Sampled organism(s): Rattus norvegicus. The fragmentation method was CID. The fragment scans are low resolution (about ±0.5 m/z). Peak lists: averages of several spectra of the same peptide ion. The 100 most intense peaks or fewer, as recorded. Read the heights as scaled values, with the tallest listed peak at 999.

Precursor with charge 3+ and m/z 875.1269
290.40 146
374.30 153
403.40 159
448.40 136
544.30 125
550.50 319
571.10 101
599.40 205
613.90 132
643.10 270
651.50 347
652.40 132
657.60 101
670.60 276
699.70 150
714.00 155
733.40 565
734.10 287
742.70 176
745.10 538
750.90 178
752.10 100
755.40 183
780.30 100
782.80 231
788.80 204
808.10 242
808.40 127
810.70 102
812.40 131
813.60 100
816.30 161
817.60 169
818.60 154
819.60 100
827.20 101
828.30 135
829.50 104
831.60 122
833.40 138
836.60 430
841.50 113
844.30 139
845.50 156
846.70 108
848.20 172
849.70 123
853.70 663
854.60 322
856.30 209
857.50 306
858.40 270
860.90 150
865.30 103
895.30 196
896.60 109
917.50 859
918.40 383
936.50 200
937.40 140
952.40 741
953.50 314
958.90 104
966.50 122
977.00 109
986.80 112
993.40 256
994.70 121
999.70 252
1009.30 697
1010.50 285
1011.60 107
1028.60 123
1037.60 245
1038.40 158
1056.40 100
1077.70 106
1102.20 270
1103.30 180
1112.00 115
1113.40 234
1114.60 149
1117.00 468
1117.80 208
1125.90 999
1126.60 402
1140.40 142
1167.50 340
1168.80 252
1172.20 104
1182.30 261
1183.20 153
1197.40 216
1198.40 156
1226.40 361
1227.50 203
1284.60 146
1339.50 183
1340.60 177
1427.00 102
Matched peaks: b3 (374.30) | y3 (403.40) | y7²⁺ (448.40) | y4 (550.50) | y11²⁺ (599.40) | y12²⁺ (643.10) | y5 (651.50) | y5+i (652.40) | b12²⁺ (670.60) | b13²⁺ (714.00) | b14-H2O²⁺ (733.40) | b14²⁺ (742.70) | y6-H2O (780.30) | b15²⁺ (808.10) | b16²⁺ (836.60) | y16²⁺ (853.70) | y7 (895.30) | b8 (917.50) | b8+i (918.40) | y8 (952.40) | y8+i (953.50) | y9 (1009.30) | y19²⁺ or b20-H2O²⁺ (1028.60) | b20²⁺ (1037.60) | y21²⁺ (1125.90) | y10 (1140.40) | b22²⁺ (1167.50) | y22²⁺ (1182.30) | y11 (1197.40) | y11+i (1198.40) | y12 (1284.60)
Matches:
#1 FILPPSYVPVILSGMGGPM[Oxidation]TFIDR (99%)
Theoretical neutral mass: 2622.3590 Da | Share of listed intensity explained: 46% | Cleavages seen: 13 of 23 | Protein: UDP-glucuronosyltransferase 2B17 (Ugt2b17, P08542)